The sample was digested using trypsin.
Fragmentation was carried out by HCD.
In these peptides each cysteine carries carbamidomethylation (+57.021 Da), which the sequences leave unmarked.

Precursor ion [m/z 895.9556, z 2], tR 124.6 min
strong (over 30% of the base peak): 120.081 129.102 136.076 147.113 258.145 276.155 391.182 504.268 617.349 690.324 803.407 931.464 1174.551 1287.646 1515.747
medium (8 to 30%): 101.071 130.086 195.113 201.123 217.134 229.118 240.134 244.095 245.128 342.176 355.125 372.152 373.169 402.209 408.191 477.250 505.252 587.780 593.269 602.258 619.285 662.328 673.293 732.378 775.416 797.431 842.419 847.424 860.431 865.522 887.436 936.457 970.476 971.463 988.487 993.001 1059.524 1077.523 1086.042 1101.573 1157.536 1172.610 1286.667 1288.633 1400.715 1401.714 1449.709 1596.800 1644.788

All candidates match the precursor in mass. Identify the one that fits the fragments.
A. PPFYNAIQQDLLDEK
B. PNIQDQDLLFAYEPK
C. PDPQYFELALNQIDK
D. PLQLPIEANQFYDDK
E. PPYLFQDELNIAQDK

A fits best. Matched b and y ions by option: 26 for A, 3 for B, 4 for C, 3 for D and 6 for E.

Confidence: 0.99
Assignments: {"276.155": "y2", "258.145": "y2-H2O", "391.182": "y3", "1174.551": "b10", "803.407": "b7", "147.113": "y1", "129.102": "y1-H2O", "931.464": "b8", "1515.747": "b13", "504.268": "y4", "617.349": "y5", "1287.646": "b11", "690.324": "b6", "136.076": "imm(Y)", "120.081": "imm(F)", "988.487": "y8", "244.095": "int QD", "1101.573": "y9", "1286.667": "y11", "887.436": "precursor-NH3 2+", "1172.610": "y10", "342.176": "b3", "130.086": "y1-NH3", "1449.709": "y12", "217.134": "int PF-CO", "619.285": "b5", "245.128": "int PF", "860.431": "y7", "847.424": "y14 2+", "1059.524": "b9", "732.378": "y6", "602.258": "b5-NH3", "372.152": "int QQD", "1157.536": "b10-NH3", "971.463": "y8-NH3", "1596.800": "y13", "673.293": "b6-NH3", "593.269": "int PFYNA", "195.113": "b2", "662.328": "a6", "229.118": "int DL", "970.476": "y8-H2O", "373.169": "y3-H2O", "408.191": "int PFY", "1400.715": "b12", "842.419": "y7-H2O", "1644.788": "b14", "101.071": "imm(Q)", "201.123": "int DL-CO", "775.416": "a7"}